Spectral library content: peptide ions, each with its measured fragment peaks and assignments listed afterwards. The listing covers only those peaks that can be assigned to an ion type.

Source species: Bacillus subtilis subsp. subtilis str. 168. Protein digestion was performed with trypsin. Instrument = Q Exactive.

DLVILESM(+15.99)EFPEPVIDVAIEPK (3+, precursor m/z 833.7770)
(1306.732 0.094) [y12] / (1080.633 0.437) [y10] / (884.513 0.244) [y8] / (771.423 0.122) [y7] / (656.396 0.080) [y6] /
(595.348 0.092) [internal PVIDVA] / (557.325 0.082) [y5] / (441.271 0.319) [b4] / (425.241 0.117) [internal PVID] / (355.198 0.143) [y3-H2O] /
(330.166 0.076) [internal LES] / (328.187 0.910) [b3] / (244.166 0.293) [y2] / (243.135 0.103) [internal LE] / (229.118 1.000) [b2] /
(227.103 0.152) [internal PE] / (215.140 0.067) [internal LE-CO] / (213.161 0.093) [internal LV] / (201.124 0.618) [a2] / (199.109 0.164) [internal PE-CO] /
(197.129 0.290) [internal PV] / (185.165 0.068) [internal LV-CO] / (169.134 0.347) [internal PV-CO] / (147.113 0.110) [y1] / (129.103 0.123) [y1-H2O] /
(120.081 0.798) [imm(F)]
ID confidence: fairly high